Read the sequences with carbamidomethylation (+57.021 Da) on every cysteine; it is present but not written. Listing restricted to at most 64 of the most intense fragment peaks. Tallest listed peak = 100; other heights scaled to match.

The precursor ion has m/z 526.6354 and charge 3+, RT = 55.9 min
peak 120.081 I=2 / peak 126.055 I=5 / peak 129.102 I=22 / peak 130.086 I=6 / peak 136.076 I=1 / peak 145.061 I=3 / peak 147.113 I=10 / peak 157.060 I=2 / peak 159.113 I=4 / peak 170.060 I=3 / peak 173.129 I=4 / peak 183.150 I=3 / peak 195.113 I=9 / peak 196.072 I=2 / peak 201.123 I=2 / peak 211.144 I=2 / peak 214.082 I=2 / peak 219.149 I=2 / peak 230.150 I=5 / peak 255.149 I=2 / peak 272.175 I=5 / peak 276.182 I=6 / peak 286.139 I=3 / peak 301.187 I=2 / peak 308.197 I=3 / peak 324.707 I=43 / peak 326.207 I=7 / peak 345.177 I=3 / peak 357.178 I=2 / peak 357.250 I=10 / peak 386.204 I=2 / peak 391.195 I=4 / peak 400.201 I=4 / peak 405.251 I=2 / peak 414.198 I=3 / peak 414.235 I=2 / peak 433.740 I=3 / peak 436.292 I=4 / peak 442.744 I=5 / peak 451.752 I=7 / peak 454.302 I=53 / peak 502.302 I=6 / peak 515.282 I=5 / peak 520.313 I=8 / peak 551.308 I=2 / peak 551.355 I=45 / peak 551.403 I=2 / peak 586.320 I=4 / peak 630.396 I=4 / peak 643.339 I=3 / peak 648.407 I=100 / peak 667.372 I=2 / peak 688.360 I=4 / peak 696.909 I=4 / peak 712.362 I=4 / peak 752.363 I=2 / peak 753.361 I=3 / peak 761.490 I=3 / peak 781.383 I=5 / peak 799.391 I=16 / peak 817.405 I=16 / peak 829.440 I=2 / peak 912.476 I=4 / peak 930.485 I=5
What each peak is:
147.113: y1 +K
357.250: y3 +PI
454.302: y4 +P
551.355: y5 +P
276.182: y5++
648.407: y6 +P
324.707: y6++
761.490: y7 +L
230.150: b2 +TK
345.177: b3 +N[Deamidated]
515.282: b5 +GI
586.320: b6 +A
643.339: b7 +G
817.405: b9 +SS
930.485: b10 +L
129.102: y1-H2O
130.086: y1-NH3
436.292: y4-H2O
712.362: b8-H2O
357.178: b8-NH3++
799.391: b9-H2O
400.201: b9-H2O++
912.476: b10-H2O
145.061: int. GS
173.129: int. SL-CO
183.150: int. LP-CO
195.113: int. PP
201.123: int. SL
211.144: int. LP
286.139: int. N[Deamidated]GI
308.197: int. LPP
405.251: int. LPPP
414.235: int. KN[Deamidated]GI
502.302: int. PPPPI
Best hit: TKN[Deamidated]GIAGSSLPPPPIK
Estimated probability: 99%
Molecular formula: C71H120N18O22
Precursor error: +1.2 ppm
Matched intensity: 81%
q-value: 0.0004
Precursor neutral mass: 1576.884 Da
Stretches of unproven order: T1-K2, G4-I5, P14-I15

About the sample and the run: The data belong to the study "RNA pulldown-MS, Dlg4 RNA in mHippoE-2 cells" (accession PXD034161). The sample originates from Mus musculus. Sample conditions: strain: mHippoE-2; material: hippocampal cell line lysate; extract: RNA pulldown, streptavidin-agarose, biotin elution. Digestion of the proteins employed trypsin. The data come from Q Exactive HF.